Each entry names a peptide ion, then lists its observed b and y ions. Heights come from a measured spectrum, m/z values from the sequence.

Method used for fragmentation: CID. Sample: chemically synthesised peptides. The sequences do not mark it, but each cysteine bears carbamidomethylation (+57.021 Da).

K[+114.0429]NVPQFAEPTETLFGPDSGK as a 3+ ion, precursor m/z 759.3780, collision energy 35
291.166	4	y3
357.188	4	b2
406.193	2	y4
410.714	3	y8++
414.722	4	b6++
450.240	10	b7++
456.257	24	b3
461.237	1	y9++
503.246	22	y5
514.762	38	b8++
525.759	2	y10++
553.309	2	b4
560.267	80	y6
563.288	7	b9++
576.283	3	y11++
613.812	4	b10++
624.809	75	y12++
678.333	17	b11++
681.368	10	b5
689.330	20	y13++
707.336	100	y7
724.849	5	y14++
728.857	12	b12++
785.399	35	b13++
798.383	4	y15++
820.420	14	y8
828.436	8	b6
858.933	43	b14++
862.412	2	y16++
887.444	33	b15++
899.473	16	b7
910.939	46	y17++
921.468	19	y9
935.970	1	b16++
960.473	2	y18++
993.484	7	b17++
1017.494	2	y19++
1028.516	60	b8
1037.000	3	b18++
1050.510	5	y10
1065.510	2	b19++
1125.569	1	b9
1151.558	3	y11
1226.616	1	b10
1248.611	23	y12
1377.653	2	y13

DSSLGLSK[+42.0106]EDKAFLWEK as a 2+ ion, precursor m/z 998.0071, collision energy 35
415.716	1	b8++
460.204	3	b5
462.235	23	y3
518.777	1	y8++
537.751	4	b10++
573.288	5	b6
575.319	16	y4
637.317	1	b12++
660.320	3	b7
668.351	1	y10++
710.851	1	b13++
711.867	13	y11++
722.387	16	y5
767.393	4	b14++
768.409	11	y12++
793.424	18	y6
796.920	16	y13++
830.425	3	b8
853.462	20	y14++
860.433	5	b15++
896.978	24	y15++
921.519	28	y7
924.954	6	b16++
940.494	100	y16++
959.468	8	b9
1036.546	14	y8
1074.495	10	b10
1165.589	22	y9
1202.590	4	b11
1273.627	11	b12
1335.694	16	y10
1420.695	16	b13
1422.726	39	y11
1533.780	19	b14
1535.810	9	y12
1592.832	12	y13
1719.859	7	b15
1848.901	4	b16

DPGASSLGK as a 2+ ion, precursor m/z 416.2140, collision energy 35
213.087	12	b2
270.108	8	b3
341.146	16	b4
358.701	32	y8++
404.250	100	y4
428.178	4	b5
491.282	32	y5
562.320	8	y6
619.341	32	y7